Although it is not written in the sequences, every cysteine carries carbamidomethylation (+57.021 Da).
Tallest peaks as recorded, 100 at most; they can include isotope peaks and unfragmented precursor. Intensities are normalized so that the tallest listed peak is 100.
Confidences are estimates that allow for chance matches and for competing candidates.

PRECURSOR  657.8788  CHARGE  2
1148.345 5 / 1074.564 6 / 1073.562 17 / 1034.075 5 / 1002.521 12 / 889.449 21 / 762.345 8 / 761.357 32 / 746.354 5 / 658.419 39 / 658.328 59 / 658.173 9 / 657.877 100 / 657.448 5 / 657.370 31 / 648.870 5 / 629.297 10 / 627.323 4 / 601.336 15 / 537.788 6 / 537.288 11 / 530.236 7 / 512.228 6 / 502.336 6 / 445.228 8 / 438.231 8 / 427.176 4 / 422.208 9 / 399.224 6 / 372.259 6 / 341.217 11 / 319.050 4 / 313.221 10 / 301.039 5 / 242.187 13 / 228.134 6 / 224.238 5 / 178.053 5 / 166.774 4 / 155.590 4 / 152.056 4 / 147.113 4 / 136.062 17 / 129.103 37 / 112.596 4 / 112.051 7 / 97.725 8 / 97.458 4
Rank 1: IKAIKGNAEQSR - 90%
Modifications: none
Calculated monoisotopic mass: 1313.7415 Da
Mass error: +1.1 ppm
Bonds covered: 5 of 11
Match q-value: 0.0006
Neutral mass: 1313.743 Da
Identified fragments: [(242.187, "b2"), (313.221, "b3"), (445.228, "y8²⁺"), (537.288, "y10²⁺"), (537.788, "y10²⁺+i"), (601.336, "y11²⁺"), (648.870, "precursor-H2O²⁺"), (657.877, "precursor²⁺"), (761.357, "y7"), (889.449, "y8"), (1002.521, "y9"), (1073.562, "y10"), (1074.564, "y10+i")]

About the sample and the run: Taxon: Staphylococcus aureus. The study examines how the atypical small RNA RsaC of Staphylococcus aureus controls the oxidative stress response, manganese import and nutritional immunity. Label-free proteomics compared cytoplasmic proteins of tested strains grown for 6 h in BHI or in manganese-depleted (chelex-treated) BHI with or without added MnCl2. The sample was digested using trypsin.